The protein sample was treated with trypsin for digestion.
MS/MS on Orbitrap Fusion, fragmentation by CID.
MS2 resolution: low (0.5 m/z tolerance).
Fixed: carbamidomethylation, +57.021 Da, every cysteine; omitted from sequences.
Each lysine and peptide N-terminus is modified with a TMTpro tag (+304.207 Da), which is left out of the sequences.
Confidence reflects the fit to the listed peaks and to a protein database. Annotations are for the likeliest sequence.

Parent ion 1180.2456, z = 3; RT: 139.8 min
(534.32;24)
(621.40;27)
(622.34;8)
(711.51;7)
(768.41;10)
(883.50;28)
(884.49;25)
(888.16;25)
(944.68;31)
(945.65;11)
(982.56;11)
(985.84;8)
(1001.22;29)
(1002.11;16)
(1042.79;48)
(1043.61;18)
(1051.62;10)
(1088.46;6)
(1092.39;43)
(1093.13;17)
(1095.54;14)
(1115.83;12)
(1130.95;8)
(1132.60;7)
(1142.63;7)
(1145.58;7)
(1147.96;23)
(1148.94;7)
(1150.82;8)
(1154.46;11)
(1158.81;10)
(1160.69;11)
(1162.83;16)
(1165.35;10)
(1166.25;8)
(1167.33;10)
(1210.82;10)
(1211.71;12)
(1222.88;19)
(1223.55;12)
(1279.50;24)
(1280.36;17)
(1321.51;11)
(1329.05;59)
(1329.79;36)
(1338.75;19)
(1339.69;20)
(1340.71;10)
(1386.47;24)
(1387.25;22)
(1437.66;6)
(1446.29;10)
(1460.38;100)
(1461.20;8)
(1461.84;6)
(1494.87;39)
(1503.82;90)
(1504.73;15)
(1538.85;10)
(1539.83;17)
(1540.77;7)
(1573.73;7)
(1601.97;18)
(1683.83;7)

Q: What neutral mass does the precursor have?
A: A neutral mass of 3537.715 Da follows from (m/z − 1.00728) × 3.

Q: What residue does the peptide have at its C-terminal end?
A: Arginine [R].

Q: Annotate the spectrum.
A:
m/z 534.32: y4
m/z 621.40: y5
m/z 768.41: y6
m/z 883.50: y7
m/z 982.56: y8
m/z 1095.54: y9
m/z 1338.75: y11
m/z 1437.66: y12
m/z 1538.85: y13
m/z 888.16: b12²⁺
m/z 944.68: b13²⁺
m/z 1001.22: b14²⁺
m/z 1051.62: b15²⁺
m/z 1165.35: b17²⁺
m/z 1222.88: b18²⁺
m/z 1279.50: b19²⁺
m/z 1329.05: b20²⁺
m/z 1386.47: b21²⁺
m/z 1042.79: b15-H2O²⁺
m/z 622.34: y5 iso1

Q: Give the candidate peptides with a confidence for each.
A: HSLEEEDENEEEILTVQDLVDFSPVYR (prob. 0.99)

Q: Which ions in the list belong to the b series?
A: b12, b13, b14, b15, b17, b18, b19, b20 and b21.